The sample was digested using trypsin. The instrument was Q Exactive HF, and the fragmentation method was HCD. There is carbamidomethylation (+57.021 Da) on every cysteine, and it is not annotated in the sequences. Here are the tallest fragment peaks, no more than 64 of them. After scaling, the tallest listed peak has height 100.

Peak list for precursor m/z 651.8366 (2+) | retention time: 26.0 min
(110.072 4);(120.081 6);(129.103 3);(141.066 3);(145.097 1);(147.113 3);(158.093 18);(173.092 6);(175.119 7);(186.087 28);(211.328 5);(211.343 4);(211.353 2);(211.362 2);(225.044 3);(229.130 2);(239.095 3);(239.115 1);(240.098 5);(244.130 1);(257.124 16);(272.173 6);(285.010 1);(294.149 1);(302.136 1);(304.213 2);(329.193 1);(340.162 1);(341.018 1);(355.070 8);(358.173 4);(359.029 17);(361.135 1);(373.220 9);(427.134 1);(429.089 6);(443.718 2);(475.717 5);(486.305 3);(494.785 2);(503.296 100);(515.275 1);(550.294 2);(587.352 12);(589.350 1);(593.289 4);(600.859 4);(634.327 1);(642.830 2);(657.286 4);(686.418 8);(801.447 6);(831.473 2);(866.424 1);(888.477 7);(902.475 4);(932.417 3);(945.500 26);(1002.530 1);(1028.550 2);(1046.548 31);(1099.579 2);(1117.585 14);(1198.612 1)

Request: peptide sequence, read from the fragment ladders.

Precursor m/z 651.8366, charge 2+, neutral mass 1301.659 Da.

The y ladder begins at 19.018 (water plus a proton) and is read from the C-terminus:
y1 175.119: +156.101 = R
y2 272.173: +97.054 = P
y3 373.220: +101.047 = T
y4 486.305: +113.085 = L/I
y5 587.352: +101.047 = T
y6 686.418: +99.066 = V
y7 801.447: +115.029 = D
y8 888.477: +87.030 = S
y9 945.500: +57.023 = G
y10 1046.548: +101.048 = T
y11 1117.585: +71.037 = A
From the end of the y ladder to the whole peptide (MH+): 185.08 = a gap that could be A + N, or G + Q

Beginning at a proton (1.007), read the b ions from the N-terminus:
b2 186.087: +185.080 = a gap that could be A + N, or G + Q
b3 257.124: +71.037 = A
b4 358.173: +101.049 = T

Putting the steps together: [185.080 Da]ATGSDVTLTPR. This is not a full sequence. Any L could be I.

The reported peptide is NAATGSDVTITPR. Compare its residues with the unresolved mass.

185.080 = NA (calculated 185.080)
Total: 1301.658 Da calculated, 1301.659 Da from the precursor.

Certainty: very strong, 99%
Annotation:
- y1+, 175.119
- y2+, 272.173
- y3+, 373.220
- y4+, 486.305
- y5+, 587.352
- y6+, 686.418
- y7+, 801.447
- y8+, 888.477
- y9+, 945.500
- y10+, 1046.548
- y11+, 1117.585
- b2+, 186.087
- b3+, 257.124
- b4+, 358.173
- y11-H2O+, 1099.579
- y11-H2O++, 550.294
- b3-H2O+, 239.115
- b3-NH3+, 240.098
- b4-H2O+, 340.162
- a2+, 158.093
- a3+, 229.130
- precursor-H2O++, 642.830
- int AT-CO, 145.097
- int AT, 173.092
- int AAT, 244.130
- int SDV, 302.136
- int TGSD, 361.135